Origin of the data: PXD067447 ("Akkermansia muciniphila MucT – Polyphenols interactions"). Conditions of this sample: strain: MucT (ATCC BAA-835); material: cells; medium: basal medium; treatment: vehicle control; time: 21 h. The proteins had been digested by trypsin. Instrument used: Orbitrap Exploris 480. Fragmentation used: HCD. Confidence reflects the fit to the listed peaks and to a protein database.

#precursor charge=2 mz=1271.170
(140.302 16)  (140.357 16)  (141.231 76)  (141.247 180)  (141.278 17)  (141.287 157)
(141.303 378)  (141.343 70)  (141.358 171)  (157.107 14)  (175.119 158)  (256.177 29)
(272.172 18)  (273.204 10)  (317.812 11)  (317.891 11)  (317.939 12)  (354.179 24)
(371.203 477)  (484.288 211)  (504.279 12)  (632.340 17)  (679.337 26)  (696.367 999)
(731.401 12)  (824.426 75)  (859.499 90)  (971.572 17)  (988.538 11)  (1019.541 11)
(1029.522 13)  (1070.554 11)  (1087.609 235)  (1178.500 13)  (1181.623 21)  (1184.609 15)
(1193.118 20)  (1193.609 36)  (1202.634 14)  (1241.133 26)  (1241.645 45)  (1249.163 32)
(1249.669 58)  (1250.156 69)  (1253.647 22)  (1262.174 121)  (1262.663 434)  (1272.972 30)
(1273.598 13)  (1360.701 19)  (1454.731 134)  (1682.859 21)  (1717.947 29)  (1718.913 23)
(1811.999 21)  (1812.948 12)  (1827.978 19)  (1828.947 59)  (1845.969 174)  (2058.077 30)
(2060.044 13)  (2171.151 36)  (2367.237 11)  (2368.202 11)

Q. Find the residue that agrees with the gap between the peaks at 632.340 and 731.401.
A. The interval measures 99.061 and matches valine (V), residue mass 99.068.

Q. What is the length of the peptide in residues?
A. A total of 22 residues.

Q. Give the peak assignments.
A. {"696.367": "b6", "371.203": "b3", "1262.663": "prec-NH3++", "1087.609": "y9", "484.288": "b4", "1845.969": "y16", "175.119": "y1", "1454.731": "b13", "1262.174": "prec-H2O++", "859.499": "y7", "824.426": "b7", "1828.947": "y16-NH3", "2171.151": "y19", "1193.609": "y21++ M+1", "2058.077": "y18", "256.177": "b2", "679.337": "b6-NH3", "354.179": "b3-NH3", "1682.859": "b15", "1181.623": "b10", "1193.118": "y21++", "1360.701": "y12", "1827.978": "y16-H2O", "632.340": "y5", "1184.609": "y10-H2O", "157.107": "y1-H2O", "1202.634": "y10", "1029.522": "y18++", "731.401": "y6", "504.279": "y4", "2368.202": "y21-NH3", "2367.237": "b21", "1019.541": "b18++", "988.538": "y8"}

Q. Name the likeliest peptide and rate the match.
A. RVDIPDQPFISADVEKVQTVER (99%)

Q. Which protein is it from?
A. Multifunctional fusion protein (lpxC, B2UNL5), residues 43 to 64.